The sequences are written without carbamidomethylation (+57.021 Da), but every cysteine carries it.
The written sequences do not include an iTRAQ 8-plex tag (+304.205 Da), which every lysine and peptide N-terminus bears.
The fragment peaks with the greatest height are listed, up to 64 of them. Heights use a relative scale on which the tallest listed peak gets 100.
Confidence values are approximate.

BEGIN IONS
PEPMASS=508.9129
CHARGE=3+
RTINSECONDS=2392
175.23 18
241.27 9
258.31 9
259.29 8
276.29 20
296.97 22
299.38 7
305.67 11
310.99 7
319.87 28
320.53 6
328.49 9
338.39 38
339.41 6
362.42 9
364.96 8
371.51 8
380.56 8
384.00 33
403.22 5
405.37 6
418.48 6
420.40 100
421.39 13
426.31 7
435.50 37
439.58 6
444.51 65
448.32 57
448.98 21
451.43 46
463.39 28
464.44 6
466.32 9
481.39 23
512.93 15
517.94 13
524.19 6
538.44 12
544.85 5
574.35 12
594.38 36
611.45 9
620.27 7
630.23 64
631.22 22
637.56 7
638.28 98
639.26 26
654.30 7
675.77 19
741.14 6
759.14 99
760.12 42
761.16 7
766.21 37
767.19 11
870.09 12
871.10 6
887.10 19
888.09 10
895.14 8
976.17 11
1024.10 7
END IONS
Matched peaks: {"b1": 420.40, "y5": 759.14, "b3": 638.28, "y6^2": 444.51, "y4": 630.23, "b5^2": 448.32, "y5 13C": 760.12, "y2": 338.39, "b4": 766.21, "b7^2": 594.38, "b4^2": 384.00, "b3 13C": 639.26, "y4 13C": 631.22, "b8^2": 675.77, "y1": 175.23, "b6^2": 512.93, "b1 13C": 421.39, "y7^2": 517.94, "b4 13C": 767.19, "b3-H2O": 620.27}
First choice: DAFQEEYYR (99%)
Modified residues: only the fixed ones; Formula: C62[13C]7H97N16[15N]O22; Monoisotopic mass: 1523.7199 Da; Bond coverage: 8 of 8; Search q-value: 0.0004; Neutral mass: 1523.717 Da; Order taken from the database: none

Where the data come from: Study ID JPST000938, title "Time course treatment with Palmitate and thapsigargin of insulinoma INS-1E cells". Origin (species): Rattus rattus. The sample: material: INS-1E insulinoma cells; strain: INS-1E. Proteolytic enzyme: trypsin. Spectra were recorded on LTQ Orbitrap Velos using CID fragmentation. Fragments were measured at unit resolution, so match them within 0.5 m/z.